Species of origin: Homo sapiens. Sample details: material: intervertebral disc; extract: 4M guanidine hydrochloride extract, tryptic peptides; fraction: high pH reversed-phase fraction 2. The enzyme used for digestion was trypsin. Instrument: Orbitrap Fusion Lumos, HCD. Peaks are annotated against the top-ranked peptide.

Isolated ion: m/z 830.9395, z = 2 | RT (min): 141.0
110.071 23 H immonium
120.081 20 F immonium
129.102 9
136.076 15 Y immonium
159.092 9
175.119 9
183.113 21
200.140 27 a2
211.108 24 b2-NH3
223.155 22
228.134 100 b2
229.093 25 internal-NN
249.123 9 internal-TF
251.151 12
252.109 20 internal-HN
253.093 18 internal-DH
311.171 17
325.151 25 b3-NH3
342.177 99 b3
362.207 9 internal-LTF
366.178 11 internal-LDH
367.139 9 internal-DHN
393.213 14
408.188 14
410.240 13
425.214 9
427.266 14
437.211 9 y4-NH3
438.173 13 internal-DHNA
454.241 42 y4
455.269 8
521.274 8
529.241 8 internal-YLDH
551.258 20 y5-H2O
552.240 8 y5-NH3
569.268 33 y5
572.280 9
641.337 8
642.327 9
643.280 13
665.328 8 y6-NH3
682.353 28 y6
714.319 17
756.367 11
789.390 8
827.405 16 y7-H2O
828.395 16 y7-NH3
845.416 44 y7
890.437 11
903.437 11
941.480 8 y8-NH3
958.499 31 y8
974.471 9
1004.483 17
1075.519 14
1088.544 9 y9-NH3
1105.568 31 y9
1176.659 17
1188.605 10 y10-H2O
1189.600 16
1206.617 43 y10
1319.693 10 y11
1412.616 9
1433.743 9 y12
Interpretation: LNNLTFLYLDHNAL
Est. probability: 0.99
PTMs: none; Chemical formula: C77H117N19O22; Error: +1.4 ppm; Backbone bonds with an ion: 9 of 13; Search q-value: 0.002; Source protein: Mimecan (OGN, P20774); Residues: 212-225; Species: Homo sapiens; Measured neutral mass: 1659.864 Da; Order taken from the database: L1-N2, H11-L14